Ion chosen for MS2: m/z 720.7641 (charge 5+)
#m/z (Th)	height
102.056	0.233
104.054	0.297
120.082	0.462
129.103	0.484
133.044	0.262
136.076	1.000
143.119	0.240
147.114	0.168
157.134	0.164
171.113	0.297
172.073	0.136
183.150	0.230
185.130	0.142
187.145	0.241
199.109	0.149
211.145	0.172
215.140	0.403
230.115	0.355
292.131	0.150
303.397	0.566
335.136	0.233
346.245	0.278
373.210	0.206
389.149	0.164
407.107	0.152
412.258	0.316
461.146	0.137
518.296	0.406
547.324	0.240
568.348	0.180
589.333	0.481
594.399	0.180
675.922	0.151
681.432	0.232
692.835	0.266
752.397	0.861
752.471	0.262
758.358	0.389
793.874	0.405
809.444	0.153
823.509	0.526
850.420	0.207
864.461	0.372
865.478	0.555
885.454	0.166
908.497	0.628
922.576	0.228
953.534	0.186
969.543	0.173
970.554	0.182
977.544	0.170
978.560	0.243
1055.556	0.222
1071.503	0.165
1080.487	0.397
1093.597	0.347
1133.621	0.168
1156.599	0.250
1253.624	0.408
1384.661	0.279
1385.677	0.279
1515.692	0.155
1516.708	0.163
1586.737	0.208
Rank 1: TQKPIIAAVNGYALGGGC[+57.0215]ELAMMC[+57.0215]DIIYAGDKAK (99%)
PTMs: carbamidomethylation on C18 and carbamidomethylation on C24 | Molecular formula: C156H255N41O48S4 | Calculated monoisotopic mass: 3598.7656 Da | Explained intensity: 70% | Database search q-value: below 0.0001 | Precursor neutral mass: 3598.784 Da | Order taken from the database: T1-Q2, K3-I5, N10-G11, Y12-L14, G15-E19, G30-D31, K32-A33
Interpreted peaks:
mz,ion
147.114,y1
346.245,y3
518.296,y5
589.333,y6
752.397,y7
865.478,y8
978.560,y9
1093.597,y10
1253.624,y11
1384.661,y12
692.835,y12++
1515.692,y13
758.358,y13++
1586.737,y14
793.874,y14++
850.420,y15++
1080.487,y20++
1516.708,y29++
230.115,b2
568.348,b5
681.432,b6
752.471,b7
823.509,b8
412.258,b8++
922.576,b9
547.324,b11++
129.103,y1-H2O
143.119,AV-CO internal
157.134,IA-CO internal
171.113,AV internal
172.073,NG internal
183.150,PI-CO internal
185.130,IA internal
211.145,PI internal
292.131,GYA internal
335.136,NGY internal
389.149,C[+57.0215]DI internal
407.107,MC[+57.0215]D internal
102.056,Imm-E
104.054,Imm-M
133.044,Imm-C(cam)
136.076,Imm-Y

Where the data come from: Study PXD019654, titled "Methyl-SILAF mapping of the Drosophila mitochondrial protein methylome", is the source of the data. The sample was obtained from Drosophila melanogaster. Proteolysis was carried out with trypsin. The peptide ions were fragmented by HCD.